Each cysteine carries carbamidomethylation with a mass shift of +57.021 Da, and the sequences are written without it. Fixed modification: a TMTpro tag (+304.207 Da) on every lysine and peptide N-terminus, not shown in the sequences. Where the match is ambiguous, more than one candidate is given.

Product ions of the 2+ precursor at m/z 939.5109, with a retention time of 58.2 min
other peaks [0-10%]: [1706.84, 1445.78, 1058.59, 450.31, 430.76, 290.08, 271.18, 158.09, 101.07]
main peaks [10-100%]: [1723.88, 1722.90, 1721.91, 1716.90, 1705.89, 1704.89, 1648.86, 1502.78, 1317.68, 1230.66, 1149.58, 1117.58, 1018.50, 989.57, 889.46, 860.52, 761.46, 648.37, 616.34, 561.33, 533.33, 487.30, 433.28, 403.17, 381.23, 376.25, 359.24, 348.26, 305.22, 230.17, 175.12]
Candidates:
- AGQSLVECLEQALR [0.99]
Chemical formula: C73[13C]7H137N21[15N]2O26S; Calculated mass: 1877.0001 Da; Mass error: +3.8 ppm; Matched intensity: 55%; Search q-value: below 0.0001; From protein: Ectonucleoside triphosphate diphosphohydrolase 2 (Entpd2, O55026); Residues: 92-105; Taxon: Mus musculus; Neutral mass: 1877.007 Da
Annotation:
mz,ion
175.12,y1
359.24,y3
487.30,y4
616.34,y5
889.46,y7
1018.50,y8
1117.58,y9
1230.66,y10
1317.68,y11
1502.78,y13
376.25,b1
433.28,b2
561.33,b3
648.37,b4
761.46,b5
860.52,b6
989.57,b7
1149.58,b8
158.09,y1-NH3
271.18,y2-NH3
348.26,a1
533.33,a3
290.08,internal-EC
403.17,internal-ECL
101.07,immonium Q
305.22,tag ion

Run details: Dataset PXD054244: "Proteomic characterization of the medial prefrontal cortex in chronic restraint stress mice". The biological material was derived from Mus musculus. Experimental condition: material: medial prefrontal cortex. Cleaved with trypsin. The spectra were recorded on Orbitrap Fusion Lumos.